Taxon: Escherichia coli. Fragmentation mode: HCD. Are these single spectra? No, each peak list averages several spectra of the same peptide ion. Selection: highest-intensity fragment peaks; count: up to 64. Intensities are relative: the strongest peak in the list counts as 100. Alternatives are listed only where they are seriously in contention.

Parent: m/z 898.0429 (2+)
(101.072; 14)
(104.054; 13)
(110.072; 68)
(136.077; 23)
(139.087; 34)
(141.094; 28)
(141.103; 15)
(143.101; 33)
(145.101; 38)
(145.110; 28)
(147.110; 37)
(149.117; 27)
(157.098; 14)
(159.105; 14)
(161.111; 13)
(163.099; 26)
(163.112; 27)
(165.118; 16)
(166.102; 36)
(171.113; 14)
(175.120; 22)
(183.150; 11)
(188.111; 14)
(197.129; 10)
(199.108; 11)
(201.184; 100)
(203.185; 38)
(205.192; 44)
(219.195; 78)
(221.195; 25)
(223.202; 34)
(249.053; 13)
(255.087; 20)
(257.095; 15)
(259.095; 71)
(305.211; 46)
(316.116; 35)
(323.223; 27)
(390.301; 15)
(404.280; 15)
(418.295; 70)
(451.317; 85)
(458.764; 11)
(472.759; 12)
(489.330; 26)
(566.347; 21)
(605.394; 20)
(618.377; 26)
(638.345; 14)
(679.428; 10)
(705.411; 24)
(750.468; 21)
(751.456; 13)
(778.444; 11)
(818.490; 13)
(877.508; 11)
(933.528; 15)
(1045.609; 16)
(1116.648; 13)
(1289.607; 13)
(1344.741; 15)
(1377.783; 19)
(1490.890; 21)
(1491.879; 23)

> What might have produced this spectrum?
[+304.2054]-IAESINIALDK[+304.2054] [0.99]

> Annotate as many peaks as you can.
ion	m/z
y1+	451.317
b1+	418.295
cleaved tag	305.211
b3+	618.377
b2+	489.330
b4+	705.411
y4+	750.468
y2+	566.347
y10+	1377.783
b7+	1045.609
a1+	390.301
b10+	1344.741
b5+	818.490
b8+	1116.648
y3+	679.428

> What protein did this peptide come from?
Endonuclease 4 (nfo, P0A6C1), residues 126 to 136.